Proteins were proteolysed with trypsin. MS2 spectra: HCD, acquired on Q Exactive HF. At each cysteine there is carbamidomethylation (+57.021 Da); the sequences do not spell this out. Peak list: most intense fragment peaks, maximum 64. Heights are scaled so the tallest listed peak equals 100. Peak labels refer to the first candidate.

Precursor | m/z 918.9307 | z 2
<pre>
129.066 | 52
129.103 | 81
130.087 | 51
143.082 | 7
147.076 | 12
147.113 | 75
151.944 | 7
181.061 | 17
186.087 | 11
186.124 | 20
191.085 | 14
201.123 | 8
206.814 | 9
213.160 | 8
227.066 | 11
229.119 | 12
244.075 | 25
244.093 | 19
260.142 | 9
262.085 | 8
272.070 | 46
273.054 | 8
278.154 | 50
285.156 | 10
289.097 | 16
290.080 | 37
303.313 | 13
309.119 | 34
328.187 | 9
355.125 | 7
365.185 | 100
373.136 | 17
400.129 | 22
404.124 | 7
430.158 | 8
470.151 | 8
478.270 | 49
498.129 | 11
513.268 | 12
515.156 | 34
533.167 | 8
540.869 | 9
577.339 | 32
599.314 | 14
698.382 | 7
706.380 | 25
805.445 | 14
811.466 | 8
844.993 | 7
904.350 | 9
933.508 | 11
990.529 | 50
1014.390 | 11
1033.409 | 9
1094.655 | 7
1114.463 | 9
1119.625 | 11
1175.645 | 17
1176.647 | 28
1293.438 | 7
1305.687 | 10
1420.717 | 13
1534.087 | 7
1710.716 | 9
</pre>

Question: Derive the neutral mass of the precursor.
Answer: A neutral mass of 1835.847 Da follows from (m/z − 1.00728) × 2.

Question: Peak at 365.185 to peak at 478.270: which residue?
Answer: The separation is 113.085, consistent with leucine or isoleucine (L/I) at residue mass 113.084.

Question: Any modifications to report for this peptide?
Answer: No, there is none to report.

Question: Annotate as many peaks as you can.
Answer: y1+ +K = 147.113, y2+ +M = 278.154, y3+ +S = 365.185, y4+ +L = 478.270, y5+ +V = 577.339, y6+ +E = 706.380, y7+ +V = 805.445, y8+ +Q = 933.508, y9+ +G = 990.529, y11+ +GK = 1175.645, b2+ +EC = 290.080, b4+ +QD = 533.167, b8+ = 904.350, y1-H2O+ = 129.103, y1-NH3+ = 130.087, y2-H2O+ = 260.142, b2-H2O+ = 272.070, b3-H2O+ = 400.129, b4-H2O+ = 515.156, b9-H2O+ = 1014.390, a2+ = 262.085, internal GQ = 186.087, internal GK = 186.124, internal LS = 201.123, internal VL = 213.160, internal VE = 229.119, internal QD = 244.093, internal GQV = 285.156, internal CQ = 289.097, internal VEV = 328.187, internal QDE-H2O = 355.125, internal QDE = 373.136, internal CQD = 404.124, internal QDEG = 430.158

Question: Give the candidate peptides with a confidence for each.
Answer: ECQDEGKGQVEVLSMK
Match confidence: very high, 99%